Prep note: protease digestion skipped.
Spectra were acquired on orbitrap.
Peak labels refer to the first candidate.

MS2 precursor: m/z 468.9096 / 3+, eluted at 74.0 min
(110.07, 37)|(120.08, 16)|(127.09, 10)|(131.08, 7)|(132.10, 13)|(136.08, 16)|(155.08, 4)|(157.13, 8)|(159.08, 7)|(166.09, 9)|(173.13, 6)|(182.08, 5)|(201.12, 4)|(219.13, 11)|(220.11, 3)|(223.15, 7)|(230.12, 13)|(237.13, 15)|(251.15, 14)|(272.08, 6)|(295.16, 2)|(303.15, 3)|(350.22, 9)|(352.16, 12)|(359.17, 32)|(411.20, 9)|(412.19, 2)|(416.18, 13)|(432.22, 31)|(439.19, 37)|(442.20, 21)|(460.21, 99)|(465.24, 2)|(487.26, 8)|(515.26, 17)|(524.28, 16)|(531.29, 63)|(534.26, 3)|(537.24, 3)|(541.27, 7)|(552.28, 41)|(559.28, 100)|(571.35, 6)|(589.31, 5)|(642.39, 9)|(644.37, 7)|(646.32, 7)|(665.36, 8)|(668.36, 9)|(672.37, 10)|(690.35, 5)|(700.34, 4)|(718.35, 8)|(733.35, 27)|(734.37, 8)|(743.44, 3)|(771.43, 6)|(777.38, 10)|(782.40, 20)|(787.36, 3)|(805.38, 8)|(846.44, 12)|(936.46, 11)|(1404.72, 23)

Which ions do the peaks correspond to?
110.07	imm. H
136.08	imm. Y
173.13	internal-TV-CO
182.08	y1
201.12	internal-TV
223.15	internal-HL-CO
237.13	internal-VH
251.15	internal-HL
295.16	y2
350.22	internal-VHL
352.16	internal-DVH
359.17	b3
432.22	y3
439.19	internal-SDVH
442.20	b4-H2O
460.21	b4
465.24	internal-DVHL
531.29	y4
541.27	b5-H2O
559.28	b5
644.37	a6
646.32	y5
672.37	b6
733.35	y6
846.44	y7
1404.72	precursor

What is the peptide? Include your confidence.
RSDTVLSDVHLY
ID confidence: very high, 99%